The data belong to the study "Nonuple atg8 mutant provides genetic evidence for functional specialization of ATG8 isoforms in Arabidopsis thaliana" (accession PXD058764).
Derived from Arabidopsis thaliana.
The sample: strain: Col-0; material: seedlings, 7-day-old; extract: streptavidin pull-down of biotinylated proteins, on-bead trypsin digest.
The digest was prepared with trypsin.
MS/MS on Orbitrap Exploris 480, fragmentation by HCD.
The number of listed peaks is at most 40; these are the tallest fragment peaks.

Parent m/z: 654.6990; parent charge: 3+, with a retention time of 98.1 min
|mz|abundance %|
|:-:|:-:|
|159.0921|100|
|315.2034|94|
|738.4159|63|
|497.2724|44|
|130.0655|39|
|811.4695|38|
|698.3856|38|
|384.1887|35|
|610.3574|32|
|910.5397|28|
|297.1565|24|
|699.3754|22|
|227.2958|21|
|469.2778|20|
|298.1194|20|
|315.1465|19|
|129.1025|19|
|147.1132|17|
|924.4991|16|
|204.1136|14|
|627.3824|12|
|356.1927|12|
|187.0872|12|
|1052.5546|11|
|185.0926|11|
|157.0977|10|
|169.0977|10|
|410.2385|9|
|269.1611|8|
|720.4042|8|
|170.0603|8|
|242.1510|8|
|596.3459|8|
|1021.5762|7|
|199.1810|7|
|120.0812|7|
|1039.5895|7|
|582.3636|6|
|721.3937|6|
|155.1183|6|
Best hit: SPAQILQWQVLSNT(-h2o)VPAK
Certainty: 0.55
Other possibilities: SPAQILQWQVLS(-h2o)NTVPAK (0.35)
Too few site-determining ions to place the modification firmly.
Neutral mass: 1961.075 Da
Assignments, taking the likeliest candidate: 129.1025 is y1-H2O+; 147.1132 is y1+; 157.0977 is a2+; 159.0921 is imm W; 169.0977 is PA internal; 185.0926 is b2+; 242.1510 is QI internal; 297.1565 is PAQ internal; 315.1465 is QW internal; 315.2034 is y3+; 356.1927 is a4+; 384.1887 is b4+; 410.2385 is PAQI internal; 469.2778 is a5+; 497.2724 is b5+; 582.3636 is a6+; 610.3574 is b6+; 698.3856 is y7+; 720.4042 is b7-H2O+; 721.3937 is b7-NH3+; 738.4159 is b7+; 811.4695 is y8+; 910.5397 is y9+; 924.4991 is b8+; 1021.5762 is y10-NH3+; 1052.5546 is b9+